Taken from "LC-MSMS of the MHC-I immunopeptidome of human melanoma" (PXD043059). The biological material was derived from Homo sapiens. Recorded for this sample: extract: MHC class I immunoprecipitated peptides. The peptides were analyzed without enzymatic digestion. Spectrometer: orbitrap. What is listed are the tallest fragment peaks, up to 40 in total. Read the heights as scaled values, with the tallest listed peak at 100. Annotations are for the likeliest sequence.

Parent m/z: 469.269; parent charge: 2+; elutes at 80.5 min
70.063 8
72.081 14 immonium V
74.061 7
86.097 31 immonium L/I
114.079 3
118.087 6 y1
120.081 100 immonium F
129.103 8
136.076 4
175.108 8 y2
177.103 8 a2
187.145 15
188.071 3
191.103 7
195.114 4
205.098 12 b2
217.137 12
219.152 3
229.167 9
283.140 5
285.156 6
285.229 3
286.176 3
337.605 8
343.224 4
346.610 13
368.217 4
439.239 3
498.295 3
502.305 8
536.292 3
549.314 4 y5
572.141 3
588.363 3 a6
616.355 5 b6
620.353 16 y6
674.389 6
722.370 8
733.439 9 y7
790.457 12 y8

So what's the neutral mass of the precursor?
With 1.00728 as the proton mass, (m/z − 1.00728) × 2 = 936.523 Da.

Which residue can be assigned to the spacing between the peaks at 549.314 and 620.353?
The match is alanine (A): gap 71.039, residue mass 71.037.

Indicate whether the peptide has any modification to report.
Modifications to report: none.

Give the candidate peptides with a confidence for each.
FGLARAFGV
Match probability: 99%

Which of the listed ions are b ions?
b2 and b6.

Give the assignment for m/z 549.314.
m/z 549.314 is due to y5, that is, the last 5 residues (RAFGV), charge 1+.